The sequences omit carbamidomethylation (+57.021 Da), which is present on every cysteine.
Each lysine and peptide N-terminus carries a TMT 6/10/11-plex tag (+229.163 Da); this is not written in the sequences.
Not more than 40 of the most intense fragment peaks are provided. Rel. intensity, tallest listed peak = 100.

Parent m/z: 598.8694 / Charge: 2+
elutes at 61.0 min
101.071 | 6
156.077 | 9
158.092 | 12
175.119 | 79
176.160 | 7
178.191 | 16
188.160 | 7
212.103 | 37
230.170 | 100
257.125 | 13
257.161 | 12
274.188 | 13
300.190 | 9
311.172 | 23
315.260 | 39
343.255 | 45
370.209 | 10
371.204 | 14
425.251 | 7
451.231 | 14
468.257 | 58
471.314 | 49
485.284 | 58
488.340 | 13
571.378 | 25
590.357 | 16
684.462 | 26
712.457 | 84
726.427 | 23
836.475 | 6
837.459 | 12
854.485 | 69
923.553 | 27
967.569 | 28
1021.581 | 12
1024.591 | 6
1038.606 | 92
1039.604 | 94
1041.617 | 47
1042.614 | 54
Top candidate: IQQIPNVR
Est. probability: 0.99
Mods: only the fixed ones | Molecular formula: C50[13C]4H94N15[15N]O14 | Monoisotopic mass: 1195.7240 Da | Precursor error: +0.2 ppm | Explained intensity: 67% | Bonds covered: 5 of 7 | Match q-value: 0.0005 | Source protein: Plexin domain-containing protein 2 (PLXDC2, Q6UX71) | Residues: 290-297 | Order taken from the database: Q3-I4, P5-N6
What each peak is:
imm Q: 101.071
y1-NH3: 158.092
y1: 175.119
internal PN: 212.103
intact tag: 230.170
internal QQ: 257.125
y2-NH3: 257.161
y2: 274.188
internal PNV: 311.172
a1: 315.260
b1: 343.255
internal QQI: 370.209
y3-NH3: 371.204
y4-NH3: 468.257
b2: 471.314
y4: 485.284
a3: 571.378
p-NH3 2+: 590.357
a4: 684.462
b4: 712.457
y6: 726.427
y7-NH3: 837.459
y7: 854.485
b6: 923.553

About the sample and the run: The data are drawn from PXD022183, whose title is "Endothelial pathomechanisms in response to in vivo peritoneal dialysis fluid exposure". The specimen is from Homo sapiens. The study examines how exposure to conventional glucose-based peritoneal dialysis fluid changes the proteome of peritoneal vascular endothelium. Omental arterioles were micro-dissected from biopsies of children on peritoneal dialysis and of age-matched controls with normal renal function, then compared by TMT multiplexed proteomics; a parallel in vitro endothelial cell model tested dialysis fluid with and without alanyl-glutamine. Enzyme: trypsin. These are HCD spectra acquired on Q Exactive.